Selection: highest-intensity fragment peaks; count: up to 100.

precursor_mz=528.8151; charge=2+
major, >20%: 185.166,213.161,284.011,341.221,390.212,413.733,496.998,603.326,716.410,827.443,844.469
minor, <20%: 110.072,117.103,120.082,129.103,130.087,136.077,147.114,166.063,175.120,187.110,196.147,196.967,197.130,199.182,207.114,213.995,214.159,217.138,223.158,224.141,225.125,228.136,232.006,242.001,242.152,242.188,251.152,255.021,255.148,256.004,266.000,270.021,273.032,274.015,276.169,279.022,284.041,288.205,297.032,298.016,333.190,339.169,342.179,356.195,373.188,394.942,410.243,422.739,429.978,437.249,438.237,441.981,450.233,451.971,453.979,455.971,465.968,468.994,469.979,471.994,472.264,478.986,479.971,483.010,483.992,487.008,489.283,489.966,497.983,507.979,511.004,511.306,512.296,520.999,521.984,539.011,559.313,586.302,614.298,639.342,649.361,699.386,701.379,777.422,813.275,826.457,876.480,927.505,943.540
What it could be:
1. IVQLNVGGTR	very high
PTMs: none; Explained intensity: 57%; Backbone bonds with an ion: 9 of 9; Source protein: BTB/POZ domain-containing protein KCTD3 (KCTD3, Q9Y597); Precursor neutral mass: 1055.616 Da; Order not fixed by the main ion series: none
Ion assignments:
- 175.120: y1 +R
- 276.169: y2 +T
- 333.190: y3 +G
- 390.212: y4 +G
- 489.283: y5 +V
- 603.326: y6 +N
- 716.410: y7 +L
- 844.469: y8 +Q
- 422.739: y8^2+
- 943.540: y9 +V
- 213.161: b2 +IV
- 341.221: b3 +Q
- 373.188: y4-17
- 586.302: y6-17
- 699.386: y7-17
- 826.457: y8-18
- 827.443: y8-17
- 413.733: y8-18^2+
- 185.166: a2
- 228.136: internal-VQ
- 242.152: internal-QL
- 356.195: internal-QLN

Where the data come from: The sample under study is from Homo sapiens. The experiment used HCD for fragmentation.